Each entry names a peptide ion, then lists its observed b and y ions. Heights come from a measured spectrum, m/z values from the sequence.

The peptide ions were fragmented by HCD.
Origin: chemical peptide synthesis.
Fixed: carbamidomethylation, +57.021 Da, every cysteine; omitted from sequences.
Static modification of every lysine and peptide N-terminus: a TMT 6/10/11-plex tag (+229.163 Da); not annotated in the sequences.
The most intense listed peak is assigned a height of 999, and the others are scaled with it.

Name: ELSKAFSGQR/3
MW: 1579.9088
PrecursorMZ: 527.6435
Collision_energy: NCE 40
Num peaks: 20
175.119 999 y1
303.178 60 y2
359.213 609 b1
360.199 140 y3
447.231 180 y4
458.797 559 b4^2
472.297 280 b2
494.316 699 b5^2
511.801 60 y7^2
555.317 190 y8^2
559.329 130 b3
567.850 490 b6^2
594.299 180 y5
611.366 380 b7^2
611.859 589 y9^2
639.877 280 b8^2
665.337 240 y6
703.906 440 b9^2
1022.594 20 y7
1109.626 50 y8

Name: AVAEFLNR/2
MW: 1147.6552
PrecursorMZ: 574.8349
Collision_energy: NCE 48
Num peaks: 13
175.119 629 y1
289.162 110 y2
301.207 589 b1
375.201 20 y6^2
400.276 519 b2
402.246 60 y3
471.313 559 b3
549.314 210 y4
600.355 999 b4
678.357 40 y5
747.424 190 b5
749.394 60 y6
848.462 40 y7

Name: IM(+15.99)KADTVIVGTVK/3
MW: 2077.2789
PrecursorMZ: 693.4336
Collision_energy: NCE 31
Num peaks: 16
343.254 105 b1
376.276 368 y1
475.344 158 y2
517.309 894 b5^2
567.833 210 b6^2
576.392 210 y3
617.367 736 b7^2
633.413 999 y4
673.910 894 b8^2
723.444 526 b9^2
732.482 631 y5
751.954 158 b10^2
802.478 53 b11^2
845.566 263 y6
944.634 53 y7
1045.682 210 y8

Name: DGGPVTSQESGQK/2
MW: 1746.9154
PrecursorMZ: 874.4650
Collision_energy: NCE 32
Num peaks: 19
345.197 999 b1
376.276 230 y1
459.240 90 b3
561.356 160 y3
648.388 200 y4
655.361 160 b5
756.409 100 b6
777.430 110 y5
843.441 90 b7
905.489 100 y6
971.500 50 b8
992.521 160 y7
1093.569 200 y8
1100.542 70 b9
1187.574 70 b10
1289.690 80 y10
1346.711 60 y11
1372.654 110 b12
1403.733 709 y12

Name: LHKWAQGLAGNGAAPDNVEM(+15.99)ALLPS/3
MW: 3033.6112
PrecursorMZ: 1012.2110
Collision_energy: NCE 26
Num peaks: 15
203.103 780 y2
316.187 137 y3
611.877 41 b6^2
732.448 82 b9^2
817.980 109 b11^2
882.009 274 b13^2
917.528 999 b14^2
1023.568 123 b16^2
1080.589 123 b17^2
1130.124 287 b18^2
1194.645 178 b19^2
1268.163 41 b20^2
1303.681 68 b21^2
1360.223 137 b22^2
1416.765 151 b23^2

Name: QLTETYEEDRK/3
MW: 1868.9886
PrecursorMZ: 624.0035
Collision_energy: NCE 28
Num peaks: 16
266.692 999 y2^2
324.206 480 y3^2
358.229 160 b1
376.276 110 y1
388.727 340 y4^2
471.313 60 b2
534.780 30 y6^2
572.361 40 b3
585.304 390 y7^2
649.825 40 y8^2
700.349 90 y9^2
701.403 160 b4
747.867 40 b10^2
756.891 360 y10^2
802.451 80 b5
1223.599 50 b8